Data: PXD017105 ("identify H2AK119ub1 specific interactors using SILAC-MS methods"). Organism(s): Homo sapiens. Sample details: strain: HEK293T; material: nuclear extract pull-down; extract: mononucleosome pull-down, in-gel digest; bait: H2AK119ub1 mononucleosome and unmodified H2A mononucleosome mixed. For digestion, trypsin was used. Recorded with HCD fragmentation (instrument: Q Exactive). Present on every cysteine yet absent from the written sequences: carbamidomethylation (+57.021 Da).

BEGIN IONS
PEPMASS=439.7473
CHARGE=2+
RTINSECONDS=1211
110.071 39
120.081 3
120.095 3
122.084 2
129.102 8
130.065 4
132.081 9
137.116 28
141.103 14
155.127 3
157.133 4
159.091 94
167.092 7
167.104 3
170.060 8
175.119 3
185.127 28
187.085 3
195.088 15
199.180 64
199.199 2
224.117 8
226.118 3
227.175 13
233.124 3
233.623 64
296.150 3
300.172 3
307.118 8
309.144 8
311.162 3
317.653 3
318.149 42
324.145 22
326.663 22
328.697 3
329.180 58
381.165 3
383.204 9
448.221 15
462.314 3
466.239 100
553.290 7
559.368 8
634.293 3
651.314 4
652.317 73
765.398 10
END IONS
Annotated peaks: 185.127 is y1, 329.180 is y3, 466.239 is y4, 233.623 is y4++, 652.317 is y5, 326.663 is y5++, 765.398 is y6, 383.204 is y6++, 227.175 is b2, 317.653 is y5-H2O++, 318.149 is y5-NH3++, 199.180 is a2, 167.092 is internal-HG-CO, 195.088 is internal-HG, 296.150 is internal-WH-CO, 300.172 is internal-LW, 324.145 is internal-WH, 381.165 is internal-WHG, 110.071 is imm. H, 159.091 is imm. W
Likeliest peptide: LLWHGSR[Label:13C(6)15N(4)] 0.98
Formula: C34[13C]6H61N9[15N]4O9; Calculated mass: 877.4798 Da; Cleavages seen: 5 of 6; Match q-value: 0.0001; Observed mass: 877.480 Da; Stretches of unproven order: G5-S6